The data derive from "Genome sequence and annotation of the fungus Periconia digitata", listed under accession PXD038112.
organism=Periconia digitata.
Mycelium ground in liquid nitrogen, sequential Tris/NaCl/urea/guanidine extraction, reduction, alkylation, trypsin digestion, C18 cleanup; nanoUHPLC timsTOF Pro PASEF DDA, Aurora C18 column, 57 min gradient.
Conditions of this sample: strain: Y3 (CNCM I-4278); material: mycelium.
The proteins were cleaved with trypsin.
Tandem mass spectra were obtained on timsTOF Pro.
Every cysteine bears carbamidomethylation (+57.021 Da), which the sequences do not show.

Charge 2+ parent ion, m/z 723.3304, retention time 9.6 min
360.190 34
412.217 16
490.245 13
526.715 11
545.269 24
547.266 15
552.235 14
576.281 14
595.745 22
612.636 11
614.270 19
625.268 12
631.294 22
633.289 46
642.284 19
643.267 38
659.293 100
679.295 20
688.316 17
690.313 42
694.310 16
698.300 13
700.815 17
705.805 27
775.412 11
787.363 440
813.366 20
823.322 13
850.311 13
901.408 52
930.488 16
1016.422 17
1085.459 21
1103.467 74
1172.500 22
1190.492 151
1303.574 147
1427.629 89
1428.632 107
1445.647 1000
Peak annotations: {"precursor": 1445.647, "y8": 787.363, "y12": 1190.492, "y13": 1303.574, "b7": 659.293, "y11": 1103.467, "y9": 901.408, "y6": 633.289, "y7": 690.313, "a7": 631.294, "y12++": 595.745, "y11-H2O": 1085.459, "b9": 813.366, "y14-NH3++": 679.295, "y10": 1016.422, "b5-H2O": 412.217, "y11++": 552.235}
ID: AALSSDNPGGSEGQR - secure
Modified residues: none; Calculated monoisotopic mass: 1444.6542 Da; Precursor error: -5.5 ppm; Matched intensity: 79%; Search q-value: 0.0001; Protein match: Actin binding protein (PDIGIT_LOCUS5228, A0A9W4XHU7); Measured neutral mass: 1444.646 Da